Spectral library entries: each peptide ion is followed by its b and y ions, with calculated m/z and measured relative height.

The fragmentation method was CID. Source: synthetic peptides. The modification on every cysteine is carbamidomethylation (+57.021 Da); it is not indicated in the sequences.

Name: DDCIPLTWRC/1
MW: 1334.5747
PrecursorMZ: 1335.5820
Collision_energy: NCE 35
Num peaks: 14
391.092 1 b3+
504.176 1 b4+
521.229 1 y3+
601.229 1 b5+
622.277 1 y4+
714.313 1 b6+
735.361 1 y5+
815.360 12 b7+
832.413 5 y6+
945.497 7 y7+
1001.440 1 b8+
1105.528 100 y8+
1157.541 9 b9+
1220.555 62 y9+

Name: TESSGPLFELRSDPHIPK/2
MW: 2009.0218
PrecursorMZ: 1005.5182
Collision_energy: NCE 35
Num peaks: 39
318.130 1 b3+
357.250 2 y3+
405.162 1 b4+
462.183 1 b5+
494.309 1 y4+
559.236 1 b6+
591.361 41 y5+
596.328 1 y10++
609.312 1 b11++
672.320 1 b7+
706.388 2 y6+
710.341 1 b13++
726.404 1 y12++
793.420 1 y7+
803.441 1 y14++
819.388 2 b8+
827.397 27 b15++
846.957 1 y15++
883.939 72 b16++
890.473 9 y16++
932.465 3 b17++
948.431 1 b9+
949.521 2 y8+
1061.515 1 b10+
1062.605 4 y9+
1191.648 1 y10+
1217.616 1 b11+
1304.648 1 b12+
1338.716 1 y11+
1419.675 100 b13+
1451.801 1 y12+
1516.728 1 b14+
1548.853 1 y13+
1605.875 1 y14+
1653.787 2 b15+
1692.907 1 y15+
1766.871 10 b16+
1779.939 1 y16+
1863.924 1 b17+

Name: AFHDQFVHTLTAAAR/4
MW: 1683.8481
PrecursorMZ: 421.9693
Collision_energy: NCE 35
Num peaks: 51
123.582 1 y2++
159.100 14 y3++
175.119 8 y1+
178.589 1 b3++
194.619 15 y4++
219.113 3 b2+
236.103 4 b4++
245.143 8 y5++
246.156 51 y2+
300.132 6 b5++
301.685 1 y6++
313.851 1 y9+++
317.193 100 y3+
328.156 1 b8+++
352.208 2 y7++
356.172 5 b3+
361.838 6 b9+++
362.873 13 y10+++
373.666 5 b6++
388.230 64 y4+
399.533 13 b10+++
405.560 2 y11+++
433.216 34 b11+++
443.902 2 y12+++
456.895 5 b12+++
470.272 13 y9++
471.199 12 b4+
480.574 6 b13+++
489.278 36 y5+
489.588 36 y13+++
491.730 6 b8++
504.253 1 b14+++
538.611 28 y14+++
542.254 18 b9++
543.806 14 y10++
598.796 36 b10++
599.257 47 b5+
602.362 3 y6+
607.836 3 y11++
649.320 43 b11++
665.349 1 y12++
684.838 32 b12++
703.410 1 y7+
720.357 3 b13++
746.326 2 b6+
807.413 1 y14++
840.469 1 y8+
845.394 1 b7+
982.453 1 b8+
1083.501 1 b9+
1196.585 1 b10+

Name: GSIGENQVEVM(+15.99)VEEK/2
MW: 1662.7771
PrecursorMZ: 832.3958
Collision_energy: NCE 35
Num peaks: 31
258.145 3 b3+
276.155 5 y2+
315.166 1 b4+
405.198 12 y3+
440.210 1 y7++
444.209 3 b5+
504.266 19 y4+
553.774 1 y9++
558.252 3 b6+
610.795 5 y10++
651.302 62 y5+
675.316 2 y11++
686.310 13 b7+
703.827 21 y12++
750.370 55 y6+
760.369 46 y13++
785.379 16 b8+
803.885 1 y14++
879.413 100 y7+
914.421 11 b9+
978.481 63 y8+
1013.490 12 b10+
1106.540 21 y9+
1160.525 8 b11+
1220.583 35 y10+
1259.594 12 b12+
1349.625 5 y11+
1388.636 7 b13+
1406.647 13 y12+
1517.679 5 b14+
1519.731 1 y13+

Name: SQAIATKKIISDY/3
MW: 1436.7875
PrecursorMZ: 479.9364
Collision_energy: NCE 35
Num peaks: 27
182.081 9 y1+
216.098 13 b2+
287.135 3 b3+
297.108 2 y2+
384.140 2 y3+
400.219 1 b4+
433.753 1 y7++
471.256 1 b5+
471.293 1 b9++
484.277 1 y8++
497.224 1 y4+
519.795 6 y9++
527.835 4 b10++
571.351 2 b11++
572.304 2 b6+
576.337 7 y10++
610.308 1 y5+
611.856 100 y11++
628.864 27 b12++
675.885 3 y12++
700.399 1 b7+
738.403 1 y6+
828.494 1 b8+
866.498 1 y7+
941.578 1 b9+
967.546 1 y8+
1038.583 1 y9+

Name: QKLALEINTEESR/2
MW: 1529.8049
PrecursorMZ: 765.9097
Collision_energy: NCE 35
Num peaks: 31
257.161 4 b2+
262.151 21 y2+
342.208 6 b6++
368.167 2 y6++
370.245 24 b3+
391.194 18 y3+
424.709 21 y7++
441.282 12 b4+
489.230 6 y8++
506.295 3 b9++
520.236 20 y4+
554.366 14 b5+
570.817 4 b10++
581.291 6 y10++
621.284 20 y5+
635.338 12 b11++
637.833 16 y11++
683.409 20 b6+
735.327 90 y6+
796.493 9 b7+
848.411 79 y7+
910.536 5 b8+
977.453 100 y8+
1011.583 6 b9+
1090.537 71 y9+
1140.626 8 b10+
1161.575 64 y10+
1269.668 14 b11+
1274.659 73 y11+
1356.701 22 b12+
1402.754 1 y12+

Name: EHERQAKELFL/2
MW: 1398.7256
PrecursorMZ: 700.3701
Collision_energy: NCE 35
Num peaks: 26
267.109 6 b2+
279.170 9 y2+
325.200 3 y5++
360.718 1 y6++
376.178 1 b6++
392.254 1 y3+
396.151 3 b3+
440.225 6 b7++
504.746 18 b8++
521.297 3 y4+
552.253 59 b4+
561.289 31 b9++
567.319 11 y9++
634.823 100 b10++
635.849 47 y10++
649.392 6 y5+
680.311 4 b5+
720.429 1 y6+
751.348 14 b6+
879.443 15 b7+
1004.589 4 y8+
1008.486 7 b8+
1121.570 3 b9+
1133.631 2 y9+
1268.638 1 b10+
1270.690 1 y10+

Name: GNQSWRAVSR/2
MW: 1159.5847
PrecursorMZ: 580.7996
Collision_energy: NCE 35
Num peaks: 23
172.072 8 b2+
175.119 35 y1+
262.151 39 y2+
294.682 2 y5++
300.130 17 b3+
361.219 31 y3+
365.175 3 b6++
387.162 12 b4+
387.722 25 y6++
431.238 26 y7++
432.257 85 y4+
450.228 7 b8++
493.744 8 b9++
495.267 26 y8++
552.289 25 y9++
588.358 7 y5+
729.343 43 b6+
774.437 22 y6+
800.380 21 b7+
861.469 13 y7+
899.448 87 b8+
986.480 100 b9+
989.528 3 y8+

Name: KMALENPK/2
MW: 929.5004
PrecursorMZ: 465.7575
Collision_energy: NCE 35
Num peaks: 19
147.113 1 y1+
222.636 1 b4++
244.129 6 y4++
244.166 6 y2+
260.143 4 b2+
287.157 1 b5++
331.180 2 b3+
336.190 1 y6++
344.178 1 b6++
358.208 8 y3+
401.710 3 y7++
444.264 4 b4+
487.251 6 y4+
573.307 5 b5+
600.335 10 y5+
671.372 67 y6+
687.349 5 b6+
784.402 2 b7+
802.413 100 y7+

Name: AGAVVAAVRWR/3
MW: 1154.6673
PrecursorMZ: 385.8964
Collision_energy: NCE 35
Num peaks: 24
129.066 9 b2+
175.119 75 y1+
181.103 1 y2++
200.103 18 b3+
259.153 2 y3++
299.171 16 b4+
308.688 7 y4++
344.206 4 y5++
361.198 4 y2+
379.725 73 y6++
398.240 4 b5+
398.245 4 b9++
429.259 100 y7++
469.277 4 b6+
478.793 73 y8++
491.285 2 b10++
514.312 40 y9++
517.299 1 y3+
540.314 3 b7+
542.822 46 y10++
616.368 2 y4+
639.382 2 b8+
687.405 1 y5+
857.510 1 y7+

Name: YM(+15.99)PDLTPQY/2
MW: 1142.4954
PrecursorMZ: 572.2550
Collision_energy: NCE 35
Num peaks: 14
182.081 100 y1+
310.140 10 y2+
311.106 22 b2+
407.193 68 y3+
408.159 18 b3+
508.240 91 y4+
621.324 5 y5+
636.270 88 b5+
736.351 6 y6+
737.317 63 b6+
833.404 18 y7+
834.370 14 b7+
962.429 73 b8+
980.439 4 y8+

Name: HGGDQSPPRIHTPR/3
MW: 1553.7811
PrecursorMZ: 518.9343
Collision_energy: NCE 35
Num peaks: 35
175.119 3 y1+
184.072 1 b4++
187.113 5 y3++
195.088 6 b2+
248.101 1 b5++
252.109 1 b3+
272.172 3 y2+
312.185 1 y5++
340.143 1 b7++
367.136 17 b4+
373.219 1 y3+
390.235 8 y6++
438.762 1 y7++
466.720 4 b9++
487.288 24 y8++
495.195 4 b5+
510.278 29 y4+
523.262 1 b10++
530.804 3 y9++
582.227 3 b6+
591.792 2 b11++
594.833 45 y10++
623.362 3 y5+
642.316 2 b12++
652.347 6 y11++
679.279 3 b7+
680.858 38 y12++
690.842 3 b13++
709.368 100 y13++
776.332 1 b8+
779.464 1 y6+
932.433 1 b9+
1045.517 1 b10+
1060.601 1 y9+
1188.660 1 y10+

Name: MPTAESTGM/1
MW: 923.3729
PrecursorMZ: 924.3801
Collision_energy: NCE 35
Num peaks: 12
308.127 3 y3+
330.148 8 b3+
395.159 6 y4+
401.185 18 b4+
524.202 6 y5+
530.228 100 b5+
595.239 13 y6+
617.260 39 b6+
696.287 22 y7+
718.308 31 b7+
775.329 34 b8+
793.340 30 y8+

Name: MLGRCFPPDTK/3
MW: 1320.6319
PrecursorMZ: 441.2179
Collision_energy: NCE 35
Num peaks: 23
147.113 2 y1+
182.097 1 y3++
245.132 7 b2+
248.160 22 y2+
279.150 5 y5++
309.646 1 b5++
352.684 1 y6++
363.187 1 y3+
383.180 15 b6++
431.707 9 b7++
432.700 23 y7++
458.254 1 b4+
460.240 7 y4+
510.750 1 y8++
537.747 41 b9++
539.261 100 y9++
557.293 19 y5+
588.270 4 b10++
595.803 55 y10++
618.285 5 b5+
704.361 1 y6+
765.353 6 b6+
862.406 1 b7+